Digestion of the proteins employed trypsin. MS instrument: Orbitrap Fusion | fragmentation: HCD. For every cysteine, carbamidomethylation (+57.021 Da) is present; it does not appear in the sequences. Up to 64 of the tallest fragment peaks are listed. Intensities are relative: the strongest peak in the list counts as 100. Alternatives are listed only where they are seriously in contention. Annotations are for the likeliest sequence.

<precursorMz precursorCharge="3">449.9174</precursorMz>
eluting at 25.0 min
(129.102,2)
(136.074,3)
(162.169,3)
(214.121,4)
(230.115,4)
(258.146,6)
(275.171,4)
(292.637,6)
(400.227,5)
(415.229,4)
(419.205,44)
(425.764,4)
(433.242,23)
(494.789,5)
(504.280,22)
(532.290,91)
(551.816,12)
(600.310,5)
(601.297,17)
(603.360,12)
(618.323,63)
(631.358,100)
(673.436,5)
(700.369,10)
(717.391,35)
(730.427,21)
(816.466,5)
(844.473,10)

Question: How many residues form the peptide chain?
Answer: A total of 12 residues.

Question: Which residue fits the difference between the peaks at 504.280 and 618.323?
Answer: It works out to 114.043, which fits asparagine (N) (residue mass 114.043).

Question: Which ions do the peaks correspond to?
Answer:
- y(2), 275.171
- y(4), 433.242
- y(5), 504.280
- y(6), 618.323
- y(7), 717.391
- y(8), 816.466
- b(3), 419.205
- b(4), 532.290
- b(5), 631.358
- b(6), 730.427
- b(7), 844.473
- y(1)-H2O, 129.102
- y(2)-NH3, 258.146
- y(4)-H2O, 415.229
- y(6)-H2O, 600.310
- y(6)-NH3, 601.297
- y(7)-NH3, 700.369
- a(5), 603.360
- internal-VN, 214.121
- internal-TQ, 230.115

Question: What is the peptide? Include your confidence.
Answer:
- RFDIVVNAGTQK: 0.99

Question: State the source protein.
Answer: Bacterial membrane protein YfhO (FEAC_03120, A0A0D8FXK0), residues 716 to 727.

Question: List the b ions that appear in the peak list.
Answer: b3, b4, b5, b6 and b7.

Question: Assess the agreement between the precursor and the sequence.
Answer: Error in ppm: -0.2 (calculated m/z 449.9175).